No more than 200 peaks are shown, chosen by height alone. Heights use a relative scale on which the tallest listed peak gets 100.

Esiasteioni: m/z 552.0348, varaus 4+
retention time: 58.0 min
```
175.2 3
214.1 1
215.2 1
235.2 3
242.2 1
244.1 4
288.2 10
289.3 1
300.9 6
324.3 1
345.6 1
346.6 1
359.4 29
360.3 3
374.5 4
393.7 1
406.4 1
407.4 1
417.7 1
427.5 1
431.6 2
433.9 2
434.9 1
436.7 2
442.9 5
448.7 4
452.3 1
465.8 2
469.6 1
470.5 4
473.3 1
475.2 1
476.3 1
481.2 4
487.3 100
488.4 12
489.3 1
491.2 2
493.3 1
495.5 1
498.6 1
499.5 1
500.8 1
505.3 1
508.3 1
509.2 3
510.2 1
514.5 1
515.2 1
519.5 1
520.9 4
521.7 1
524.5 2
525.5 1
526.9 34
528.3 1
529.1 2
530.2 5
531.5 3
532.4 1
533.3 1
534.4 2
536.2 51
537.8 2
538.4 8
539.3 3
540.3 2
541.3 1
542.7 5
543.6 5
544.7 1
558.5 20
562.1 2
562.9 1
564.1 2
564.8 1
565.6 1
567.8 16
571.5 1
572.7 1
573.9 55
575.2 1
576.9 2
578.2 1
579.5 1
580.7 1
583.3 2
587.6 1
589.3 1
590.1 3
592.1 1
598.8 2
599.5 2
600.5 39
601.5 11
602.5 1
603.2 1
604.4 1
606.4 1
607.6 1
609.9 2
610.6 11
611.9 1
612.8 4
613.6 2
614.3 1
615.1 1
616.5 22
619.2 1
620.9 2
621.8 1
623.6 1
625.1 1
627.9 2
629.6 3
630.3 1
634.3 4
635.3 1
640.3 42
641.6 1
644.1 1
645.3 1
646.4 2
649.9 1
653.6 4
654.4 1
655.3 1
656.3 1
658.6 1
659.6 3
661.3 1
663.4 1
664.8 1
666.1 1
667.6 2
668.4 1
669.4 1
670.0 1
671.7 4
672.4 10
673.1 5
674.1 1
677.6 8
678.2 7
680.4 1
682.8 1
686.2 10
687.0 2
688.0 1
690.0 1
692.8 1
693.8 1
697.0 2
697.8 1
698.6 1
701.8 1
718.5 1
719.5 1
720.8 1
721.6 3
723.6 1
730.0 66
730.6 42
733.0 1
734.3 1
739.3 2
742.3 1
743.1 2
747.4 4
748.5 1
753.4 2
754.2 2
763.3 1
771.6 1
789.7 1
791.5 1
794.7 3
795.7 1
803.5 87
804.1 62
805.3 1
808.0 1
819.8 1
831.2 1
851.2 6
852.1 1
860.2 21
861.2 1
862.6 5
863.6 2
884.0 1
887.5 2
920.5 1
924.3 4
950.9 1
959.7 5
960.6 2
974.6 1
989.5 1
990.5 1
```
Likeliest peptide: NVKPEHYLNTM[Oxidation]DFLQAIR (99%)
Modified residues: oxidation on M11 | Theoretical neutral mass: 2204.1048 Da | Precursor mass error: +2.4 ppm | Explained intensity: 52% | Cleavages seen: 7 of 17 | Observed mass: 2204.110 Da | Order not fixed by the main ion series: N1-M11
Peak identities: 175.2 (y1), 288.2 (y2), 359.4 (y3), 487.3 (y4), 600.5 (y5), 747.4 (y6), 862.6 (y7), 672.4 (b11(2+)), 730.0 (b12(2+)), 803.5 (b13(2+)), 536.2 (b13(3+)), 860.2 (b14(2+)), 573.9 (b14(3+)), 959.7 (b16(2+)), 640.3 (b16(3+)), 360.3 (y3+i), 488.4 (y4+i), 601.5 (y5+i), 748.5 (y6+i), 863.6 (y7+i)

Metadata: Sample: Magallana gigas. The sample: material: gill mitochondria. Digested with trypsin. Fragmentation: CID. MS2 resolution: low (0.5 m/z tolerance).